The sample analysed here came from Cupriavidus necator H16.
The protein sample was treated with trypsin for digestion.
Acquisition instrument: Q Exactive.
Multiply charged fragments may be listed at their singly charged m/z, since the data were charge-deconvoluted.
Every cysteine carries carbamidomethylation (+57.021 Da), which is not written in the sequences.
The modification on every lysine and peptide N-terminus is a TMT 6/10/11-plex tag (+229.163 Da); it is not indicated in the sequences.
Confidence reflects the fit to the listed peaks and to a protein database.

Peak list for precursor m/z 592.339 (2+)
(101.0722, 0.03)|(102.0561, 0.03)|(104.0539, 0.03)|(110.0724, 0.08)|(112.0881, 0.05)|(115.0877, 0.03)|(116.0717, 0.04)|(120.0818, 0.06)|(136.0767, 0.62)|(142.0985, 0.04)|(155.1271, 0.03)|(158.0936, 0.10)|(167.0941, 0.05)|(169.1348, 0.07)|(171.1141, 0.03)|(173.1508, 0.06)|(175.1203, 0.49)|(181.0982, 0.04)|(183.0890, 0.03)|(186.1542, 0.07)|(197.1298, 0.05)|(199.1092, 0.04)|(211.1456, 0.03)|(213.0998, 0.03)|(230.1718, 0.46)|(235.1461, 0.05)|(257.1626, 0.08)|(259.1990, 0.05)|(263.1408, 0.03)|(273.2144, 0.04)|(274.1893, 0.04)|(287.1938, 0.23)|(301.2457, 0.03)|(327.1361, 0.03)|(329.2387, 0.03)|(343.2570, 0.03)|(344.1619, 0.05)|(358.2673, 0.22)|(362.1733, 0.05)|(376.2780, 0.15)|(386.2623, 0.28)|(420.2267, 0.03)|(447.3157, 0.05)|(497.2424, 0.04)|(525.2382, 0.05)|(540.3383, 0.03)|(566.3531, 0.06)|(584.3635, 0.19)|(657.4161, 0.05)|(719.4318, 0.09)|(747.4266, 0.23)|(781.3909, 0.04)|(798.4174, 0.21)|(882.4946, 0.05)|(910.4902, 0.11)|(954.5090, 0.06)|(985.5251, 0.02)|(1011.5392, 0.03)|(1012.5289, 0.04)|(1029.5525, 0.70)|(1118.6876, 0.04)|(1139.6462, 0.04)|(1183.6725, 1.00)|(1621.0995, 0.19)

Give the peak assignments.
| m/z | ion |
|---|---|
| 175.1203 | y1+ +R |
| 274.1893 | y2+ +V |
| 798.4174 | y6+ |
| 287.1938 | b1+ +G |
| 386.2623 | b2+ +V |
| 584.3635 | b4+ +PT |
| 747.4266 | b5+ +Y |
| 910.4902 | b6+ +Y |
| 158.0936 | y1-NH3+ |
| 257.1626 | y2-NH3+ |
| 420.2267 | y3-NH3+ |
| 781.3909 | y6-NH3+ |
| 566.3531 | b4-H2O+ |
| 259.1990 | a1+ |
| 358.2673 | a2+ |
| 719.4318 | a5+ |
| 882.4946 | a6+ |
| 1183.6725 | p+ |
| 169.1348 | VP-CO internal |
| 171.1141 | PT-CO internal |
| 181.0982 | PT-H2O internal |
| 197.1298 | VP internal |
| 199.1092 | PT internal |
| 235.1461 | YV-CO internal |
| 263.1408 | YV internal |
| 327.1361 | YY internal |
| 344.1619 | PTY-H2O internal |
| 362.1733 | PTY internal |
| 525.2382 | PTYY internal |
| 112.0881 | imm(R-NH3) |
| 136.0767 | imm(Y) |
| 230.1718 | tag ion |

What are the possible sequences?
GVPTYYVR [99%]

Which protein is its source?
Acyl-CoA synthetase (H16_A2978, Q0K7G7), residues 294 to 301 (not unique: other genes encoding it, 1).

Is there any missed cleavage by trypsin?
None were missed.

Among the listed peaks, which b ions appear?
b1, b2, b4, b5 and b6.